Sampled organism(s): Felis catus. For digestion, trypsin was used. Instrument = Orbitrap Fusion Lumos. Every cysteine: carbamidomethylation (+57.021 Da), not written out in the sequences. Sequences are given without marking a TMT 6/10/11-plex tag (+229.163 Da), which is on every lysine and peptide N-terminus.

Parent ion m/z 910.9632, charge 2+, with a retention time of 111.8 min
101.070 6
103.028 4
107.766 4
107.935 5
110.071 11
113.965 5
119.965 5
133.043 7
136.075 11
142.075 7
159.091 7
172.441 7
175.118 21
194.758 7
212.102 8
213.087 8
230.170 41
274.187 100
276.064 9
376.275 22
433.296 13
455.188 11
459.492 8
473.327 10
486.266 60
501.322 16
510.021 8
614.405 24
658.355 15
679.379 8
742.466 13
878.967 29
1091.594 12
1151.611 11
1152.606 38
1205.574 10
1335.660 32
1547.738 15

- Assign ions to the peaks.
  y1 +R	175.12
y2 +V	274.19
y4 +PD	486.27
b3 +GTL	501.32
b4 +I	614.41
b5 +Q	742.47
b8 +FSD	1091.59
b10 +ED	1335.66
b12 +PD	1547.74
a3	473.33
int(DP)	213.09
immonium Q	101.07
intact tag	230.17

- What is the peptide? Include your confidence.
  GTLIQFSDEDPDVR (confidence 0.99)

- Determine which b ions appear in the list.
  b3, b4, b5, b8, b10 and b12.

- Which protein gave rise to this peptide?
  Citrate synthase lysine methyltransferase (CSKMT, A0ABI8ARZ0), residues 287 to 300.

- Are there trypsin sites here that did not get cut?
  Zero.

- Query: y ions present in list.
  y1, y2 and y4.